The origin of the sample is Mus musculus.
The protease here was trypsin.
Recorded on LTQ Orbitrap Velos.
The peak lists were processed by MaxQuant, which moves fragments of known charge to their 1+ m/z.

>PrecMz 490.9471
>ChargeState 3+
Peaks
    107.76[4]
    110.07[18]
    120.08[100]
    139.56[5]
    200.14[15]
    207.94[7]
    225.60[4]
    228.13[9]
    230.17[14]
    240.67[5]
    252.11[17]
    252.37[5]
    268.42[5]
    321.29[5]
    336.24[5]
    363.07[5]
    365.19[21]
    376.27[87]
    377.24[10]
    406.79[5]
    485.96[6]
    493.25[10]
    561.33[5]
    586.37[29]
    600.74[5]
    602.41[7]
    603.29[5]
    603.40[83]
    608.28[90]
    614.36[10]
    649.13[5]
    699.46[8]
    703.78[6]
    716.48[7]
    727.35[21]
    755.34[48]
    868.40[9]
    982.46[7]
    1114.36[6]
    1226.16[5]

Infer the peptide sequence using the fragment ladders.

Neutral mass 1469.819 Da (precursor m/z 490.9471, 3+).

y ladder (C-terminus first), start = water + proton (19.018):
y1 376.27: +357.25 = K(+229.16)
y3 603.40: +227.13 = possibly A + R, or L/I + N, or Q + V (order not shown)
y4 716.48: +113.08 = L/I
Remainder from the last y ion to MH+: 754.35 = an unread stretch

b series, read from the N-terminus, beginning at a proton (1.007):
b2 252.11: +251.10 = possibly H + N (order not shown)
b3 365.19: +113.08 = L/I
b4 493.25: +128.06 = Q
b5 608.28: +115.03 = D
b6 755.34: +147.06 = F
b8 982.46: +227.12 = possibly A + R, or L/I + N, or Q + V (order not shown)
MH+ minus water minus the last b ion: 470.36 = possibly K(+229.16) + L/I (order not shown)

The complement of y 603.40 lies 114.03 from b 982.46: N
The complement of y 376.27 lies 113.10 from b 982.46: L/I

Together the steps give [251.10 Da]LQDFLNLK(tmt), with each open stretch written as its mass. L is written for L/I.

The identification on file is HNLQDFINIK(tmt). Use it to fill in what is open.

The gap of 251.10 is HN, calculated 251.102.
The peptide's calculated mass is 1469.819 Da.

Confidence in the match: 0.99
Labelled peaks:
110.07 → imm. H
120.08 → imm. F
200.14 → int. NL-CO
228.13 → int. NL
230.17 → whole tag
252.11 → b2
365.19 → b3
376.27 → y1
493.25 → b4
586.37 → y3-NH3
603.40 → y3
608.28 → b5
699.46 → y4-NH3
716.48 → y4
727.35 → a6
755.34 → b6
982.46 → b8